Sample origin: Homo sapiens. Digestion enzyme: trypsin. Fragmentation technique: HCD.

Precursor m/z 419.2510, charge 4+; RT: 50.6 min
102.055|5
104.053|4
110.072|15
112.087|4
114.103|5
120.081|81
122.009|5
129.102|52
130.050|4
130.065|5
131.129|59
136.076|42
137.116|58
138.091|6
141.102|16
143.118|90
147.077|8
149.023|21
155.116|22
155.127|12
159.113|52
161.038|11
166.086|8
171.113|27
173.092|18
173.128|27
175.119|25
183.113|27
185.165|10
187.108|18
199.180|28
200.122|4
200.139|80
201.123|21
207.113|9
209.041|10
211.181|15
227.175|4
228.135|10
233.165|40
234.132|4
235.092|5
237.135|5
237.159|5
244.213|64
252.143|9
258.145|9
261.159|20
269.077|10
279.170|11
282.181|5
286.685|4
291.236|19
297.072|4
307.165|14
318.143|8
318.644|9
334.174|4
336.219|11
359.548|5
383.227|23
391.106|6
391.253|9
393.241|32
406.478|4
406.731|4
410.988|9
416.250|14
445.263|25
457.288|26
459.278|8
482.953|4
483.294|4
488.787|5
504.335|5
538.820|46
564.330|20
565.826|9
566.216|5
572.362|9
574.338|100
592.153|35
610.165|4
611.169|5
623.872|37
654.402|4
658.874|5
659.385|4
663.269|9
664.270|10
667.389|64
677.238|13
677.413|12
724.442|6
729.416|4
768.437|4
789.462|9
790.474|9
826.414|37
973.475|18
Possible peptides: {"NLLSVAYKNVIGARR": "99%"}
Theoretical neutral mass: 1672.9737 Da | Explained intensity: 33% | Bond coverage: 11 of 14 | Protein: 14-3-3 protein epsilon (YWHAE, P62258) | Residues: 43-57 | Precursor neutral mass: 1672.975 Da
Peak annotations:
- imm. R-NH3, 112.09
- imm. Y, 136.08
- y1, 175.12
- a2, 200.14
- b2, 228.14
- int. SVA, 258.15
- y5 2+, 286.69
- int. VAY, 334.17
- y6 2+, 336.22
- y9 3+, 359.55
- y10 3+, 383.23
- y7 2+, 393.24
- y11 3+, 416.25
- b8 2+, 445.26
- y8 2+, 457.29
- y4, 459.28
- y13 3+, 482.95
- y9 2+, 538.82
- y10-NH3 2+, 565.83
- y5, 572.36
- y10 2+, 574.34
- y11 2+, 623.87
- y6-NH3, 654.40
- y12-NH3 2+, 658.87
- y12 2+, 667.39